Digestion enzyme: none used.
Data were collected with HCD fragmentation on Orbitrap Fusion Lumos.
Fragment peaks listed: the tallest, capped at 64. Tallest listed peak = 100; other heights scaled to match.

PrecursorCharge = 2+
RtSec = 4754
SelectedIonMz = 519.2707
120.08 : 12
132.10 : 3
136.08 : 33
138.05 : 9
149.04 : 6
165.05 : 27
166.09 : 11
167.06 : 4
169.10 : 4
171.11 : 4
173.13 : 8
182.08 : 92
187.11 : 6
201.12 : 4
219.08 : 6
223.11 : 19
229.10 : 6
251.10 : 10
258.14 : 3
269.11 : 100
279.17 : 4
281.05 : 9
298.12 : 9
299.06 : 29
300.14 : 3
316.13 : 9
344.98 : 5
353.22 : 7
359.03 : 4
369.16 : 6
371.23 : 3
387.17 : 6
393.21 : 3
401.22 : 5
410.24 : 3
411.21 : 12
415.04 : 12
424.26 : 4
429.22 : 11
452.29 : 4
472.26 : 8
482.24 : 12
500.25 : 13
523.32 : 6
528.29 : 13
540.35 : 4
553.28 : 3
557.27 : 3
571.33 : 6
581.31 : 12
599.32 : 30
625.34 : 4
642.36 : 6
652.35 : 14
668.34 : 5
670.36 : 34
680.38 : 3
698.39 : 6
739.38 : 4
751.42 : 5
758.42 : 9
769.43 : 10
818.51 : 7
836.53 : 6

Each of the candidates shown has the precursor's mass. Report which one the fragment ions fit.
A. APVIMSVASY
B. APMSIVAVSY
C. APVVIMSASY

It's B: APMSIVAVSY.

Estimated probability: 0.99
Marked peaks:
136.08 → immonium Y
169.10 → b2
171.11 → internal VA
173.13 → internal SI-CO
182.08 → y1
187.11 → internal VS
201.12 → internal SI
219.08 → internal MS
229.10 → internal PM
251.10 → y2-H2O
258.14 → internal AVS
269.11 → y2
298.12 → internal PMS-H2O
300.14 → b3
316.13 → internal PMS
369.16 → b4-H2O
371.23 → internal SIVA
387.17 → b4
429.22 → internal PMSI
472.26 → a5
482.24 → b5-H2O
500.25 → b5
528.29 → internal PMSIV
581.31 → b6-H2O
599.32 → b6
642.36 → a7
652.35 → b7-H2O
670.36 → b7
751.42 → b8-H2O
769.43 → b8